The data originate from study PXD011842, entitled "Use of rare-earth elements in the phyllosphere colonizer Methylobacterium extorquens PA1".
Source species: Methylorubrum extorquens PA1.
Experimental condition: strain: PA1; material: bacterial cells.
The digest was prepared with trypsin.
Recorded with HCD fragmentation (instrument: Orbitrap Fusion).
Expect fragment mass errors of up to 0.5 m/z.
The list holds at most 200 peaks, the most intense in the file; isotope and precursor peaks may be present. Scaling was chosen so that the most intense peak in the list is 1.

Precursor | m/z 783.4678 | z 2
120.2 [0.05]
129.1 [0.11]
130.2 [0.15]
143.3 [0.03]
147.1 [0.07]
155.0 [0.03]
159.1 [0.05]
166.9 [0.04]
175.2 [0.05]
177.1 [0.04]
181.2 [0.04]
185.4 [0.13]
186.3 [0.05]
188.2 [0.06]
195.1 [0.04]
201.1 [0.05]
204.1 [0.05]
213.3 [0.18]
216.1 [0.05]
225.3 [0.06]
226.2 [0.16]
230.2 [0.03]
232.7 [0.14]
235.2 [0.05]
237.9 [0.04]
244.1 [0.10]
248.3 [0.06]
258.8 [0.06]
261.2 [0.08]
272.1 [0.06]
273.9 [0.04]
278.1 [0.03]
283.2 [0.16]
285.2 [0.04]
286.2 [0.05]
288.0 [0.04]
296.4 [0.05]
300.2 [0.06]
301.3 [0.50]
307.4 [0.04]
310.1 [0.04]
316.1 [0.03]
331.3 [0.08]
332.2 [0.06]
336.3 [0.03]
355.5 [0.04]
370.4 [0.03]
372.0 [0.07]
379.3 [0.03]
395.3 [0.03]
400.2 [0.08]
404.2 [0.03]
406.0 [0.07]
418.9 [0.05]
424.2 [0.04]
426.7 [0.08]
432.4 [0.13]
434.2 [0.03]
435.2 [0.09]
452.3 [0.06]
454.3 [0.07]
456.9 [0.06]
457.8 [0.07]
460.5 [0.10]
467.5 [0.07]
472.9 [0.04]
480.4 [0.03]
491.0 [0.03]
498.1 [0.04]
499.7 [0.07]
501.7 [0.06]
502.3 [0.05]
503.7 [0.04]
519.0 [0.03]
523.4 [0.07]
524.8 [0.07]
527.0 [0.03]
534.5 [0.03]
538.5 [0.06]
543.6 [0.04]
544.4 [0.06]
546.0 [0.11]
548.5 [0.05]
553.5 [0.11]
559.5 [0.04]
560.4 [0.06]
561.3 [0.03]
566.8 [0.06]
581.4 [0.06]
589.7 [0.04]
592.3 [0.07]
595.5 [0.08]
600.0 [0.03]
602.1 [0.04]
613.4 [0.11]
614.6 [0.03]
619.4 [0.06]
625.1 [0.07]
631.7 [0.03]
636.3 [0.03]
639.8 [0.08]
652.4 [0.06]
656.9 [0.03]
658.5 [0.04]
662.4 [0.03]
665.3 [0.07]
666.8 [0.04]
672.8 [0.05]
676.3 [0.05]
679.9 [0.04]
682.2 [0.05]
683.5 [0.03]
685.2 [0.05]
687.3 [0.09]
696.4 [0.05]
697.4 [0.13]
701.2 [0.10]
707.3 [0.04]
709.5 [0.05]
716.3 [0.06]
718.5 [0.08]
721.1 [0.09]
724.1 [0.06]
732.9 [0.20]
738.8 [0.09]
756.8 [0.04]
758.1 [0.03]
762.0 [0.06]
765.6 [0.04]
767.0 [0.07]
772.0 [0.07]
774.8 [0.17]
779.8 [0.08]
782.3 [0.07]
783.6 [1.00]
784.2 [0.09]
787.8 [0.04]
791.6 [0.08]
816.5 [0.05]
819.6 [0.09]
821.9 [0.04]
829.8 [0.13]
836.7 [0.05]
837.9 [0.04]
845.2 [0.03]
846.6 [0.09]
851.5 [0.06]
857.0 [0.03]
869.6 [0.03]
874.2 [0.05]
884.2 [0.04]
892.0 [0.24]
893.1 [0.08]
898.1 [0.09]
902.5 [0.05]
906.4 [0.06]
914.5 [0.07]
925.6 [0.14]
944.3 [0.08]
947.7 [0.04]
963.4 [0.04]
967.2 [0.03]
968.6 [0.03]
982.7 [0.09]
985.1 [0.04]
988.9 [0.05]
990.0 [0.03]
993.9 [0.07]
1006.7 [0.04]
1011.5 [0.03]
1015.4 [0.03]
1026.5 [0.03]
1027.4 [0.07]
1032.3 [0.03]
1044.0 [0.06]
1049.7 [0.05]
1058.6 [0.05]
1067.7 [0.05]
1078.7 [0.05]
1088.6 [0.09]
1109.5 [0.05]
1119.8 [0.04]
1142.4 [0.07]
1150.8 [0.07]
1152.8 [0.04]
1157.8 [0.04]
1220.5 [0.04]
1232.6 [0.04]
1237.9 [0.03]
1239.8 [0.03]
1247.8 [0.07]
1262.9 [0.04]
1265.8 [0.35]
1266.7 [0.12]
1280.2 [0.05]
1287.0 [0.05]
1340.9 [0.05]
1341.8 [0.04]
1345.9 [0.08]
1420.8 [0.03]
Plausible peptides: {"KPTGTLVLDNLLPGK": "very high"}
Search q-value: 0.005
Measured neutral mass: 1564.921 Da
Assignments: y1 (147.1), y2 (204.1), y3 (301.3), y8 (869.6), y9 (968.6), y12 (1239.8), y13 (1340.9), b2 (226.2), b9 (925.6), b11 (1152.8), b12 (1265.8), y1-H2O (129.1), y3-H2O (283.2), y8-H2O (851.5), y14-NH3 (1420.8), b6-NH3 (581.4), b12-H2O (1247.8), b13-NH3 (1345.9), p-H2O²⁺ (774.8), b12 iso1 (1266.7), y13 iso1 (1341.8)